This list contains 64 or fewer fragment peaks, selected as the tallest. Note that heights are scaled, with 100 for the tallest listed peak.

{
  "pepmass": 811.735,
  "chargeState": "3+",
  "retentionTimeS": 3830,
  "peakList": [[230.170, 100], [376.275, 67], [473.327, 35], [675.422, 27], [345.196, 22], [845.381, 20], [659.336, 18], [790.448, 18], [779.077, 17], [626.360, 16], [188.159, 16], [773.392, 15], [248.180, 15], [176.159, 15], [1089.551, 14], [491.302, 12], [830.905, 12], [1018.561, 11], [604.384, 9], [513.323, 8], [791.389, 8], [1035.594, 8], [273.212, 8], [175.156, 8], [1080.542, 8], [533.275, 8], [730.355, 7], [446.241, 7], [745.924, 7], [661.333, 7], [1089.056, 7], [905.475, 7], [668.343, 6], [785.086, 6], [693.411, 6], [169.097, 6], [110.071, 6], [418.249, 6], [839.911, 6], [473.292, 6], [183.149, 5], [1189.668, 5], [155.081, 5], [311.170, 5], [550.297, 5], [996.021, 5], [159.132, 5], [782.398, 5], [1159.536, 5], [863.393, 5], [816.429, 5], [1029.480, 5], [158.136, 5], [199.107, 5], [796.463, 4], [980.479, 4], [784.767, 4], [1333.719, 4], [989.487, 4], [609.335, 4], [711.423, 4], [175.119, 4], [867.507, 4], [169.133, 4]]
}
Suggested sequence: [TMT6plex]-DTSQS[Phospho]DK[TMT6plex]DLDDALDK[TMT6plex], 98%
Elemental formula: C90[13C]12H169N21[15N]3O41P
Matched intensity: 58%
Protein's organism: Homo sapiens
Measured neutral mass: 2432.183 Da
Residues whose order the peaks leave open: S5-D6, K7-D8
Identified fragments:
cleaved tag: 230.170
b1: 345.196
y1: 376.275
a2: 418.249
b2: 446.241
y2-H2O: 473.292
y2: 491.302
b3: 533.275
y3: 604.384
b8-H3PO4++: 659.336
b4: 661.333
y4: 675.422
b5-H3PO4: 730.355
y9++: 745.924
b10-H3PO4++: 773.392
p-H3PO4+++: 779.077
y5: 790.448
b11-H3PO4++: 830.905
b6-H3PO4: 845.381
y6: 905.475
b14-H3PO4++: 980.479
y14-H3PO4++: 996.021
y7: 1018.561

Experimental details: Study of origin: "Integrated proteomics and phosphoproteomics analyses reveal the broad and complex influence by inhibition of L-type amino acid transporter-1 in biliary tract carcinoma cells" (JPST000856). The sample comes from Homo sapiens. Experimental condition: strain: KKU-213; material: biliary tract cancer cells; extract: IMAC phosphopeptide enrichment. Protease: trypsin. Run on Q Exactive.